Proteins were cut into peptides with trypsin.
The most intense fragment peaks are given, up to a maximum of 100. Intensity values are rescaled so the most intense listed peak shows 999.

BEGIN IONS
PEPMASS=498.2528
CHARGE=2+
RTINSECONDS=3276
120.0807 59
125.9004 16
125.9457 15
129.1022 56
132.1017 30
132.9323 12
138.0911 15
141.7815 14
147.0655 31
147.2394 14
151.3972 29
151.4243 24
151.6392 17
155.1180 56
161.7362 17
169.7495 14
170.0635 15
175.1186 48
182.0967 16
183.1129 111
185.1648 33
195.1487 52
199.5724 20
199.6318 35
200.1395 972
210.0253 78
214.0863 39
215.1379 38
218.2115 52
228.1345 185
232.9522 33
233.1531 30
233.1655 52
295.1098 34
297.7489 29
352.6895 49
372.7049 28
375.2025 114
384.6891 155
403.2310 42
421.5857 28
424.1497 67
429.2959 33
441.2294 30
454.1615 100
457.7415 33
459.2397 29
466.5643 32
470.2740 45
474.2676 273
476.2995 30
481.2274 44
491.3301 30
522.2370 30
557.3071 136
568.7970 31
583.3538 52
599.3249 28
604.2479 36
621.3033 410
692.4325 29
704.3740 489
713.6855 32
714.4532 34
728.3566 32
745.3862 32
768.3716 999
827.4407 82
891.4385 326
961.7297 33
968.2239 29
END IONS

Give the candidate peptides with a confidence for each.
* NLFM(ox)AVER	99%

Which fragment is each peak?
{"120.08": "F immonium", "175.12": "y1", "200.14": "a2", "228.13": "b2", "295.11": "int FM(ox)", "352.69": "y6-CH4SO^2", "375.20": "b3", "384.69": "y6^2", "403.23": "y3", "441.23": "y7^2", "474.27": "y4", "522.24": "b4", "557.31": "y5-CH4SO", "621.30": "y5", "704.37": "y6-CH4SO", "768.37": "y6"}

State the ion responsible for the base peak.
It is y6 at m/z 768.3716: the last 6 residues (FMAVER), charge 1+.

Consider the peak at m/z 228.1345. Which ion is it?
The peak at m/z 228.1345 is assigned to b2, which represents the first 2 residues (NL), charge 1+.